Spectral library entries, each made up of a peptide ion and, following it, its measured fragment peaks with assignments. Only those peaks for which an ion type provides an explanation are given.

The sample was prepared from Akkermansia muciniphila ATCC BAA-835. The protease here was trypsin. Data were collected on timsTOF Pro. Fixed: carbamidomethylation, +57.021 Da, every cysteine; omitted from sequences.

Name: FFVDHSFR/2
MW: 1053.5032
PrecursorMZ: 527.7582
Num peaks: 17
253.092 3 internal-DH
267.150 24 a2
295.143 14 b2
322.185 5 y2
352.160 1 internal-VDH
394.212 1 b3
409.217 14 y3
509.235 2 b4
546.277 44 y4
644.280 7 y5-NH3
661.301 71 y5
733.324 4 b6
742.359 5 y6-H2O
743.351 8 y6-NH3
760.372 100 y6
890.404 2 y7-NH3
907.441 55 y7
How sure: confident

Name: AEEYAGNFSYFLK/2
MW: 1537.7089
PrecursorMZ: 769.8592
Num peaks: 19
330.130 59 b3
407.267 9 y3
465.200 19 a4
475.184 13 b4-H2O
493.188 56 b4
536.233 25 a5
564.230 36 b5
570.330 10 y4
621.243 16 b6
657.360 46 y5
660.816 13 y11-H2O^2+
669.820 9 y11^2+
804.425 40 y6
918.471 21 y7
975.487 100 y8
1046.529 99 y9
1209.594 22 y10
1210.592 26 y10 M+1
1538.711 79 parent
How sure: confident

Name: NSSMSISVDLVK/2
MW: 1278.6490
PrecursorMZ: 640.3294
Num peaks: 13
271.101 28 b3-H2O
272.089 7 b3-NH3
289.109 6 b3
474.289 6 y4
507.183 8 b5
573.353 11 y5
631.327 22 parent-H2O^2+
660.389 81 y6
707.306 10 b7
773.469 34 y7
860.505 100 y8
991.547 33 y9
1078.570 54 y10
How sure: confident